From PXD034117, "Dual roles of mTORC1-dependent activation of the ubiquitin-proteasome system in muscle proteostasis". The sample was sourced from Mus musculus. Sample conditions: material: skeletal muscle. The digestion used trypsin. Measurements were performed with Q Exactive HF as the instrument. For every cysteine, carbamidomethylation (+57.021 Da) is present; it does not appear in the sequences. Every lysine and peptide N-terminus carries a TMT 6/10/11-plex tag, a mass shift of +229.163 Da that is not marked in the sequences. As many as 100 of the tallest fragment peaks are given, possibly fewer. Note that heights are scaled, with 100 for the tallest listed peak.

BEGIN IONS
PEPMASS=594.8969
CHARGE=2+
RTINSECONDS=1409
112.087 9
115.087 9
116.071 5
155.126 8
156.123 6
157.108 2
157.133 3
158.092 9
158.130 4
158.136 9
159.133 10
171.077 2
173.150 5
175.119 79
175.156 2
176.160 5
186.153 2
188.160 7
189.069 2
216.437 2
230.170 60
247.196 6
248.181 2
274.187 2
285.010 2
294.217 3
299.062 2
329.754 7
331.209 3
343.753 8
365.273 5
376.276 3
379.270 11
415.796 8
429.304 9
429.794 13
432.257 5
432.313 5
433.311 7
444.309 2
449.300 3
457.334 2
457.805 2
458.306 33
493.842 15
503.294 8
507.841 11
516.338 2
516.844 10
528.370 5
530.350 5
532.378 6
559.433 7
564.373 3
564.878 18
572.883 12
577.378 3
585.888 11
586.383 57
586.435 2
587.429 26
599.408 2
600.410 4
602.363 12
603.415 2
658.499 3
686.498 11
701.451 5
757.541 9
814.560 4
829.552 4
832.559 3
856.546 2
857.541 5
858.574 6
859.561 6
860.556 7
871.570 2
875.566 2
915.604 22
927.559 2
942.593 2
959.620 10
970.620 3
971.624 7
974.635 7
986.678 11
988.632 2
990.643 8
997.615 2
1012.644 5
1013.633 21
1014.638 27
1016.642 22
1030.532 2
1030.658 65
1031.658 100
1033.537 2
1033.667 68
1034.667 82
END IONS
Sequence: KVATGVR
Estimated confidence: very strong
Modifications: only the fixed ones; Calculated monoisotopic mass: 1187.7756 Da; Error: +3.1 ppm; Explained intensity: 35%; Cleavages seen: 6 of 6; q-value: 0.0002; Species: Mus musculus
Identified fragments: 175.119 y1; 230.170 whole tag; 586.383 precursor-NH3 2+; 458.306 b5 2+; 587.429 b1; 915.604 b5; 429.794 b4 2+; 602.363 y6; 507.841 b6 2+; 686.498 b2; 585.888 precursor-H2O 2+; 158.092 y1-NH3; 112.087 Imm-R-NH3; 757.541 b3; 503.294 y5; 559.433 a1; 858.574 b4; 432.257 y4; 658.499 a2; 331.209 y3; 449.300 b5-H2O 2+; 157.108 y1-H2O; 274.187 y2